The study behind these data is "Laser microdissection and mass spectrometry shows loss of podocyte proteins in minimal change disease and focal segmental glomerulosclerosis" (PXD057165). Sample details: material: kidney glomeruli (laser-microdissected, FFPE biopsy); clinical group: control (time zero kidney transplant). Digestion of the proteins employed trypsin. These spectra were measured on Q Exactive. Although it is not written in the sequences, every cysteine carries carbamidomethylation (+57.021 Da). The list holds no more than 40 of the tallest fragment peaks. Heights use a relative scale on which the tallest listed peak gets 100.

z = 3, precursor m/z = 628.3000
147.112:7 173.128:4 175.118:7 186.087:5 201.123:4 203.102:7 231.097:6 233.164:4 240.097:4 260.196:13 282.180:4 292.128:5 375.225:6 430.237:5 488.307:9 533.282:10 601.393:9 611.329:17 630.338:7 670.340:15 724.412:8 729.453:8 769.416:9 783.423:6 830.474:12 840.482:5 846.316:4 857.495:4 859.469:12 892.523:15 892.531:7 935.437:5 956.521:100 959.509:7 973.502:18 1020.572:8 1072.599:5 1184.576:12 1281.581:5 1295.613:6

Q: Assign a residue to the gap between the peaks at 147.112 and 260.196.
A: The peaks are 113.084 apart, matching leucine or isoleucine (L/I) with residue mass 113.084.

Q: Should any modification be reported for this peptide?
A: No.

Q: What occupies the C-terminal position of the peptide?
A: K, that is, lysine.

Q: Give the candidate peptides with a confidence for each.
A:
1) TECQNTEYQQLLDIK: secure, 99%

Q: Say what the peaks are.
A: 147.112 [y1 +K], 260.196 [y2 +I], 375.225 [y3 +D], 488.307 [y4 +L], 601.393 [y5 +L], 729.453 [y6 +Q], 1020.572 [y8 +YQ], 231.097 [b2 +TE], 840.482 [y7-NH3], 203.102 [a2]

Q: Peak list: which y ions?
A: y1, y2, y3, y4, y5, y6 and y8.